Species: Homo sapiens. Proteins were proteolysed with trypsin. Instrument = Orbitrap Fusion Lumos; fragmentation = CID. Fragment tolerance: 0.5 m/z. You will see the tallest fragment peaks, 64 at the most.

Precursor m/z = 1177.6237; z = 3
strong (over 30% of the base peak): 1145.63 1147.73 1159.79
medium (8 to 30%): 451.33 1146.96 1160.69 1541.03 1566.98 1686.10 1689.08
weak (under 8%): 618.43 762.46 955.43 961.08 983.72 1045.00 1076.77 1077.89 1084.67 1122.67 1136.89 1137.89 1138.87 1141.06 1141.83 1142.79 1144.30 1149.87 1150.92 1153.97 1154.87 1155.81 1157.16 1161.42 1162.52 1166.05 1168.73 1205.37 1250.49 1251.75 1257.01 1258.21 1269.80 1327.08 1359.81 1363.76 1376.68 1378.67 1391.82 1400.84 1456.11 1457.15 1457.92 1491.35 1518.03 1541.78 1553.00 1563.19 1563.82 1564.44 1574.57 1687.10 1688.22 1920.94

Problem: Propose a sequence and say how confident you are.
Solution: [TMTpro]-TPDLPEEEYVK[TMTpro]EEIQENEEAVK[TMTpro] (prob. 99%)

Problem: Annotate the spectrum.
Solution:
* 451.33 = y1 +K[TMTpro]
* 1122.67 = y7
* 1363.76 = y9 +IQ
* 1400.84 = y18(2+)
* 618.43 = b3 +[TMTpro]-TPD
* 1378.67 = b9
* 1084.67 = b13(2+)
* 1141.06 = b14(2+) +I
* 1205.37 = b15(2+) +Q
* 1269.80 = b16(2+) +E
* 1491.35 = b20(2+)
* 1541.03 = b21(2+) +V

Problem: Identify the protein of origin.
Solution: Telomeric repeat-binding factor 2-interacting protein 1 (TERF2IP, Q9NYB0), residues 230 to 251.

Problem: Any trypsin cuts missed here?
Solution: Missed cleavages: 1; C-terminal to K11.

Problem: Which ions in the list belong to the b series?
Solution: b3, b9, b13, b14, b15, b16, b20 and b21.

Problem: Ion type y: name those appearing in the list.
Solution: y1, y7, y9 and y18.